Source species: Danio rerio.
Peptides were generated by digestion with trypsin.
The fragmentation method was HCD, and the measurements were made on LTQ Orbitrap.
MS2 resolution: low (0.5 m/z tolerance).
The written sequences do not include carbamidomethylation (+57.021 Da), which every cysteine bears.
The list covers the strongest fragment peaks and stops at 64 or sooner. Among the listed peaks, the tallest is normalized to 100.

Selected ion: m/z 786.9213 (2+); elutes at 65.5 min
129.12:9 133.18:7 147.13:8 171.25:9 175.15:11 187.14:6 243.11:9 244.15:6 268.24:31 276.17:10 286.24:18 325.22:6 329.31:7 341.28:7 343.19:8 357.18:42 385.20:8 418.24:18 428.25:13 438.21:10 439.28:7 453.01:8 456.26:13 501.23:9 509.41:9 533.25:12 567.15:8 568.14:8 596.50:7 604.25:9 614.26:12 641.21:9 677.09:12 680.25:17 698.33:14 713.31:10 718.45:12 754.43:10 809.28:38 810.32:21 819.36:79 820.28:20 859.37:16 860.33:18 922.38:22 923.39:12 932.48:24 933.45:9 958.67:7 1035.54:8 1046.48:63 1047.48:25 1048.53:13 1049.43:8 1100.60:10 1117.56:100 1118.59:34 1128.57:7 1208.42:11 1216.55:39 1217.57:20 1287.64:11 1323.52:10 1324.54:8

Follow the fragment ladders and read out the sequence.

The 2+ precursor at m/z 786.9213 corresponds to a neutral mass of 1571.828 Da.

y-ion series, C-terminus onward, starting at 19.018 (water plus a proton):
y1 175.15: +156.13 = R
y2 276.17: +101.02 = T
y4 418.24: +142.07 = a gap consistent with A + A
y5 533.25: +115.01 = D
y6 604.25: +71.00 = A
y7 718.45: +114.20 = N
y8 819.36: +100.91 = T
y9 932.48: +113.12 = L/I
y10 1046.48: +114.00 = N
y11 1117.56: +71.08 = A
y12 1216.55: +98.99 = V
y13 1287.64: +71.09 = A
Spacing between the final y ion and MH+: 285.20 = a gap that fits E + R, or V + W (order open)

b series, N-terminal residue first, counted from a proton (1.007):
b? 286.24: +285.23 = a gap that fits E + R, or V + W (order open)
b? 357.18: +70.94 = A
b? 456.26: +99.08 = V
b? 641.21: +184.95 = a gap that fits A + N, or G + K/Q (order open)
b? 754.43: +113.22 = L/I

From these steps alone: [gap 285.23]AVANLTNAD[gap 142.07]TR. Any L could be I.

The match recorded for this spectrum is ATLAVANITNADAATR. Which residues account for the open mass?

285.23 = ATL (calculated 285.169)
142.07 = AA (calculated 142.074)
Calculated mass 1571.827 Da; observed 1571.828 Da.

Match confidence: 99%
Ions assigned: 175.15 y1 | 276.17 y2 | 418.24 y4 | 533.25 y5 | 604.25 y6 | 718.45 y7 | 819.36 y8 | 932.48 y9 | 1046.48 y10 | 1117.56 y11 | 1216.55 y12 | 1287.64 y13 | 286.24 b3 | 357.18 b4 | 456.26 b5 | 641.21 b7 | 754.43 b8 | 1100.60 y11-NH3 | 268.24 b3-H2O | 438.21 b5-H2O | 509.41 b6-H2O | 428.25 a5 | 820.28 y8+i | 933.45 y9+i | 1047.48 y10+i | 1118.59 y11+i | 1217.57 y12+i